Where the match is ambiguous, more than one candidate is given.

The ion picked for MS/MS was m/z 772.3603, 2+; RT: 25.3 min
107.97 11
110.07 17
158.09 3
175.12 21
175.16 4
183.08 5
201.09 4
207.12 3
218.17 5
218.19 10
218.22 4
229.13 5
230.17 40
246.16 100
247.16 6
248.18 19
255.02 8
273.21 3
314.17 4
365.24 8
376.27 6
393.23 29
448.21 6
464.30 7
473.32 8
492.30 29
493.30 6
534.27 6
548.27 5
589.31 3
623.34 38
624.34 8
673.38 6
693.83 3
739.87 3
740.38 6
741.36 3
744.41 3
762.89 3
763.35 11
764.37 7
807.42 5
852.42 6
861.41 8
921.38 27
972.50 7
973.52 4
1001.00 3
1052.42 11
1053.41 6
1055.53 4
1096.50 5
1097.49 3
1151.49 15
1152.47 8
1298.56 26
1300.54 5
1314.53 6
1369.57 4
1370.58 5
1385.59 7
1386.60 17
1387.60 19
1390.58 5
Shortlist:
#1 [+229.1629]-YVMPSC[+57.0215]ESDAR, confident, 99%
Monoisotopic mass: 1542.7010 Da; Bond coverage: 6 of 10; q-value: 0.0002; Source protein: SPARC-related modular calcium binding protein 1 (Smoc1, Q6IE50); Organism: Rattus norvegicus; Residues whose order the peaks leave open: P4-E7, S8-D9
Assigned peaks: 175.12 y1, 246.16 y2, 448.21 y4, 921.38 y8, 1052.42 y9, 1151.49 y10, 393.23 b1, 492.30 b2, 623.34 b3, 1096.50 b7, 1298.56 b9, 158.09 y1-17, 229.13 y2-17, 365.24 a1, 763.35 parent-18^2, 230.17 intact tag

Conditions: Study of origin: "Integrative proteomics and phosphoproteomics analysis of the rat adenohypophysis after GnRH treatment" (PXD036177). The sample comes from Rattus norvegicus. Experimental condition: material: adenohypophysis; multiplexed conditions: negative control and GnRH (gonadorelin) treated. The proteins had been digested by trypsin. The spectra come from Q Exactive HF, and fragmentation was by HCD.